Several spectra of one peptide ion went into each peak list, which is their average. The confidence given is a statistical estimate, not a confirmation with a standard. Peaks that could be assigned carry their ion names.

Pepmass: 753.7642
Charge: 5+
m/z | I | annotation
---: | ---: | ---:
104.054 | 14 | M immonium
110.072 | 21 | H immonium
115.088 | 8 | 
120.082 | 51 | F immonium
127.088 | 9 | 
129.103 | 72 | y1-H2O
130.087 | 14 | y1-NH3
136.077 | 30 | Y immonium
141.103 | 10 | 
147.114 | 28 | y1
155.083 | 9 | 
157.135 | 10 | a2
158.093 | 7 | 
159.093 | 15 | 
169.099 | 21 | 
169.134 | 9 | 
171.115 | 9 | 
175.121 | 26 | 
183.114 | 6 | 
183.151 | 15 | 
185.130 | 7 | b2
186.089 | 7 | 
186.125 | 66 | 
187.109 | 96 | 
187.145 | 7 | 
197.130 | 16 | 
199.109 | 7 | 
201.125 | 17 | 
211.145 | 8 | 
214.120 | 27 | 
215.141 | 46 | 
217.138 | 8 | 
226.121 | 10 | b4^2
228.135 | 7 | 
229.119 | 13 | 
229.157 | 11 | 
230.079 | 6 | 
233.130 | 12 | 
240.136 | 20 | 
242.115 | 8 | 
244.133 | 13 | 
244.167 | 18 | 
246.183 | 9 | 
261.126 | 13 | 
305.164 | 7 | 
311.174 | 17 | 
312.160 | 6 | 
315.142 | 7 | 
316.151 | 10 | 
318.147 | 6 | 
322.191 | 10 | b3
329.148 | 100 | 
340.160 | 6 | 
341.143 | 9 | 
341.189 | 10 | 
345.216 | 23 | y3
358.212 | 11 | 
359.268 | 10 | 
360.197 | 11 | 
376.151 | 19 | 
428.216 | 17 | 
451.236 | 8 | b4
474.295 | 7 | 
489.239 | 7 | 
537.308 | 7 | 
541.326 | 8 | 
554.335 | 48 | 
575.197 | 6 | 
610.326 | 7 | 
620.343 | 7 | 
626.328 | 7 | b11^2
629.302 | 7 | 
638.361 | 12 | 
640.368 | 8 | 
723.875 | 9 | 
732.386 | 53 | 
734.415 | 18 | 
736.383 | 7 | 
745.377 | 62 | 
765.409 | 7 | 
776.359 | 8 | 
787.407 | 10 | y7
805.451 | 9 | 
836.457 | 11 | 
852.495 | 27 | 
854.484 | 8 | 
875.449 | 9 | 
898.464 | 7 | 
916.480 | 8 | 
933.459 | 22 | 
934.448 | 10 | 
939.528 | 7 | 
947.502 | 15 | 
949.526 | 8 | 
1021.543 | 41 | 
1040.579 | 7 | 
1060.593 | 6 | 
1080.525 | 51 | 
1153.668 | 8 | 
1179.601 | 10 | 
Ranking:
1. IAHELMADLEKETVDFVDN[+0.9840]YDGTEKIPDVMPTK [60%]

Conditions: The biological source of the sample is Escherichia coli. Fragmentation was carried out by HCD.